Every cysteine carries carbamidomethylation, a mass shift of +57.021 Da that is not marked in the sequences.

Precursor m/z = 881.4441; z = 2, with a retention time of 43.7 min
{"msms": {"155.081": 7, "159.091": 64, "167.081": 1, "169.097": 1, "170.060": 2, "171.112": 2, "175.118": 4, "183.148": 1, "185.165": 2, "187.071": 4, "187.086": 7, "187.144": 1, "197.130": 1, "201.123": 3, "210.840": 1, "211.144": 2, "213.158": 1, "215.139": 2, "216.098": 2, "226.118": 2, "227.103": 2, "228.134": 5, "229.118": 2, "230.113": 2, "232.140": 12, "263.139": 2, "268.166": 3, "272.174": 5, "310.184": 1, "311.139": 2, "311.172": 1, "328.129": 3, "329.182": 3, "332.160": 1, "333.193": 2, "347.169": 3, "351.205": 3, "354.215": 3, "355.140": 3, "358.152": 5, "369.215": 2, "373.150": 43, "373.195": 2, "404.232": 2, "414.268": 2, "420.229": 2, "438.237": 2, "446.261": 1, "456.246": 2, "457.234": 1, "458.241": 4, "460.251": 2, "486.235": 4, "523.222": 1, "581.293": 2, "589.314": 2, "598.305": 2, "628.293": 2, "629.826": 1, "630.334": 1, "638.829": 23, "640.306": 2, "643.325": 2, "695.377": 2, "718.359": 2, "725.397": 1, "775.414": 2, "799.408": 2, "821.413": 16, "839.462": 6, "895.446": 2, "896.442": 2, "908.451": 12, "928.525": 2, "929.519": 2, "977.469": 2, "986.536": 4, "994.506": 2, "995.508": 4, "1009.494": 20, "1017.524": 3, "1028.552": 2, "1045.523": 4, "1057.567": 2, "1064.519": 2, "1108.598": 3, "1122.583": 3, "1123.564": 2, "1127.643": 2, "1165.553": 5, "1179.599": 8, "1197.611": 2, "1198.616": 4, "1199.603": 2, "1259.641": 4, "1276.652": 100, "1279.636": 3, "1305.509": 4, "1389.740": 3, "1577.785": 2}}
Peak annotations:
  175.118 y1
  232.140 y2
  347.169 y3
  460.251 y4
  821.413 y7
  908.451 y8
  1009.494 y9
  1122.583 y10
  1179.599 y11
  1276.652 y12
  638.829 y12++
  1389.740 y13
  695.377 y13++
  187.071 b2
  373.150 b3
  486.235 b4
  640.306 b6
  581.293 y11-H2O++
  629.826 y12-H2O++
  355.140 b3-H2O
  458.241 a4
  155.081 int PG
  171.112 int GL
  183.148 int LP-CO
  187.144 int LT-CO
  197.130 int LT-H2O
  201.123 int LD-CO
  211.144 int LP
  215.139 int LT
  229.118 int LD
  268.166 int LPG
  369.215 int PGLT
  456.246 int PGLTS
  159.091 immonium W
Candidate sequences:
#1 GEWLPGLTSPTYLDGR, probability 99%
Modifications: none
Monoisotopic mass: 1760.8733 Da
Precursor mass error: +0.2 ppm
Backbone bonds with an ion: 12 of 15
Order not fixed by the main ion series: G1-E2, P10-Y12

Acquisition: The sample was prepared from Nicotiana benthamiana. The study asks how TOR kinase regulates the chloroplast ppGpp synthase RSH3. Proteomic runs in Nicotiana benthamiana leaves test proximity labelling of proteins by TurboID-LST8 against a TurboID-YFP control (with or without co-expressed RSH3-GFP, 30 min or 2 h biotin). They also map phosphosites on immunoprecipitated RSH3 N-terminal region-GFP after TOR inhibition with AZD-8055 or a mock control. Sample details: material: leaf; treatment: biotin labelling; time: 30 min; extract: streptavidin enrichment of biotinylated proteins. Cleavage enzyme: trypsin. The measurements used Q Exactive as the mass spectrometer and HCD for fragmentation.